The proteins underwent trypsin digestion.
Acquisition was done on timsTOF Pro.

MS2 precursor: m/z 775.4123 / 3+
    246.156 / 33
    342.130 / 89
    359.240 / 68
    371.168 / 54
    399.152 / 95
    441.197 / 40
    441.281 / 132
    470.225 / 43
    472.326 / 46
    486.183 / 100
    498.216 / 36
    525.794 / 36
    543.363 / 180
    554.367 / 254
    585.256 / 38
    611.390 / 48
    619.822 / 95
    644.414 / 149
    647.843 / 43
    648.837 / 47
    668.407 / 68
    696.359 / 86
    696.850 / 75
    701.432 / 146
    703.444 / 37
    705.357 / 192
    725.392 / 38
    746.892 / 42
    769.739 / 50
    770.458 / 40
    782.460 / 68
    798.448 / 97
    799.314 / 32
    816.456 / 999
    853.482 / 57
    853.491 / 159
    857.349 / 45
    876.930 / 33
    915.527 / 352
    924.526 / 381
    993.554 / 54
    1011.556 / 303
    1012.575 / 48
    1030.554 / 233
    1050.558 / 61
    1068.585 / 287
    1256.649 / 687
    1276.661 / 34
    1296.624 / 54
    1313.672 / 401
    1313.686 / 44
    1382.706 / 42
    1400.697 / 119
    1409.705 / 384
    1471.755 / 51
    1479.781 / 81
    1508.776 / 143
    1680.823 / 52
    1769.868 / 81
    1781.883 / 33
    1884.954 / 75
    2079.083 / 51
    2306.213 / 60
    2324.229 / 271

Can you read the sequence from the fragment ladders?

Precursor at m/z 775.4123 and 3+, hence neutral mass 2323.215 Da.

The y series is read from the C-terminus and starts from water plus a proton (19.018):
y2 246.156: +227.138 = possibly A + R, or L/I + N, or Q + V
y3 359.240: +113.084 = L/I
y4 472.326: +113.086 = L/I
y5 543.363: +71.037 = A
y6 644.414: +101.051 = T
y7 701.432: +57.018 = G
y8 816.456: +115.024 = maybe D
y9 915.527: +99.071 = V
y10 1030.554: +115.027 = D
y12 1256.649: +226.095 = possibly E + P
y13 1313.672: +57.023 = G
y14 1400.697: +87.025 = S
Step from the final y ion to the whole peptide (MH+): 923.53 = a stretch of undetermined residues

b series read N-terminus first; origin at a proton (1.007):
b 441.281: +440.274 = a stretch of undetermined residues
b 554.367: +113.086 = L/I
b 611.390: +57.023 = G
b 668.407: +57.017 = G
b 782.460: +114.053 = maybe N, or G + G
b 853.491: +71.031 = A
b 924.526: +71.035 = A
b 1011.556: +87.030 = S
b 1068.585: +57.029 = G
b 1409.705: +341.120 = a stretch of undetermined residues
b 1508.776: +99.071 = V
b 1680.823: +172.047 = possibly D + G
b 1781.883: +101.060 = T
b 2079.083: +297.200 = a stretch of undetermined residues
Remainder from the last b ion to MH+ minus water: 227.13 = possibly A + R, or L/I + N, or Q + V

Together the steps give {440.274}LGG{114.053}AASG{226.095}DV{115.024}GTALL{227.138}, with each open stretch written as its mass. Leu and Ile weigh the same, so both are written L.

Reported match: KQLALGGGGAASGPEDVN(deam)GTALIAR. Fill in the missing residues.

440.274 = KQLA (calculated 440.275)
114.053 = GG (calculated 114.043)
226.095 = PE (calculated 226.095)
115.024 = N(deam) (calculated 115.027)
227.138 = AR (calculated 227.138)
Its calculated mass is 2323.213 Da, and the precursor gives 2323.215.

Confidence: 0.99
Peak identities: y(2) +AR at 246.156 | y(3) +I at 359.240 | y(4) +L at 472.326 | y(5) +A at 543.363 | y(6) +T at 644.414 | y(7) +G at 701.432 | y(8) +N(deam) at 816.456 | y(9) +V at 915.527 | y(10) +D at 1030.554 | y(12) +PE at 1256.649 | y(13) +G at 1313.672 | y(14) +S at 1400.697 | y(15) +A at 1471.755 | b(4) at 441.281 | b(5) +L at 554.367 | b(6) +G at 611.390 | b(7) +G at 668.407 | b(9) +GG at 782.460 | b(10) +A at 853.491 | b(11) +A at 924.526 | b(12) +S at 1011.556 | b(13) +G at 1068.585 | b(15)(2+) +PE at 647.843 | b(16) +D at 1409.705 | b(16)(2+) at 705.357 | b(17) +V at 1508.776 | b(19) +N(deam)G at 1680.823 | b(20) +T at 1781.883 | b(23) +ALI at 2079.083 | y(8)-H2O at 798.448 | y(12)-H2O(2+) at 619.822 | y(14)-H2O at 1382.706 | y(20)-H2O(2+) at 876.930 | b(12)-H2O at 993.554 | b(13)-H2O(2+) at 525.794 | b(15)-H2O at 1276.661 | b(16)-H2O(2+) at 696.359 | b(16)-NH3(2+) at 696.850 | precursor-NH3(3+) at 769.739 | precursor at 2324.229 | internal PED at 342.130 | internal GPED at 399.152 | internal PEDV at 441.197